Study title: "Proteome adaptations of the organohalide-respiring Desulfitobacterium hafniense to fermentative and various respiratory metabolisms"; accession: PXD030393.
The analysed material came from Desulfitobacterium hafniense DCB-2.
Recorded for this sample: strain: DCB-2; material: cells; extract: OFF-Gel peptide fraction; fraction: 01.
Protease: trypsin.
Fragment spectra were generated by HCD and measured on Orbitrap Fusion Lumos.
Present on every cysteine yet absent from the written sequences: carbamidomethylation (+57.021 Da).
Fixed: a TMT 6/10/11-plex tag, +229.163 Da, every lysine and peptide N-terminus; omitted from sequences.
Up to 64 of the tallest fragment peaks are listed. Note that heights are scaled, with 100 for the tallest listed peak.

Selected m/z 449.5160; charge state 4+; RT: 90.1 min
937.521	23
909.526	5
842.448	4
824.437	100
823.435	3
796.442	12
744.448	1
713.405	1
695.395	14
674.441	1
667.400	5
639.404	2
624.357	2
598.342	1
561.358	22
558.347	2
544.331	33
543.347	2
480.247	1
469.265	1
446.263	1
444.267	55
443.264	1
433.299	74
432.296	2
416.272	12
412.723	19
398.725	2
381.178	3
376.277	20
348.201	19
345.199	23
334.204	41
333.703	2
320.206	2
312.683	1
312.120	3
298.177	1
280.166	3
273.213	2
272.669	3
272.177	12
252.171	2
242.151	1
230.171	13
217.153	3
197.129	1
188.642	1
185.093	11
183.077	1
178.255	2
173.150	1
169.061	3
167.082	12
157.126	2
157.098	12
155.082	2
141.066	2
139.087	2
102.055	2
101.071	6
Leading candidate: not identified
Neutral mass: 1794.035 Da